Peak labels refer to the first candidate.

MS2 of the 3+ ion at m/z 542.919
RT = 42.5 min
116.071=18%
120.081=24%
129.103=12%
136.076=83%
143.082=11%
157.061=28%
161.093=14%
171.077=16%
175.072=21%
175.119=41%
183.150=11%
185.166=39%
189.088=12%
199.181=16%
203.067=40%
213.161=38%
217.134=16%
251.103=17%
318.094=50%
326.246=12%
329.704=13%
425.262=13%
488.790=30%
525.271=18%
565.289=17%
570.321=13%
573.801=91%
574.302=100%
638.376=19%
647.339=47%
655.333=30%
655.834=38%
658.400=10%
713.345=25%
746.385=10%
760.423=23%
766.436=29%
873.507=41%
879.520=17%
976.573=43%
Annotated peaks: 574.30 -> y9(2+)+i, 573.80 -> y9(2+), 136.08 -> immonium Y, 318.09 -> b3, 175.12 -> y1, 203.07 -> b2, 655.83 -> y10(2+)+i, 655.33 -> y10(2+), 120.08 -> immonium F, 175.07 -> a2, 525.27 -> y8(2+), 565.29 -> y9-NH3(2+), 329.70 -> y5(2+), 658.40 -> y5
Best hit: SDDYPFEDDVLRR [near certain, 99%]
Elemental formula: C70H103N19O26
Share of listed intensity explained: 50%
Backbone bonds with an ion: 6 of 12
Observed mass: 1625.735 Da

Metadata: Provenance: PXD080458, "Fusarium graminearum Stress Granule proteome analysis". Organism of origin: Fusarium graminearum. Recorded for this sample: extract: stress granule-enriched fraction. Digestion enzyme: trypsin. The measurements were made on Q Exactive.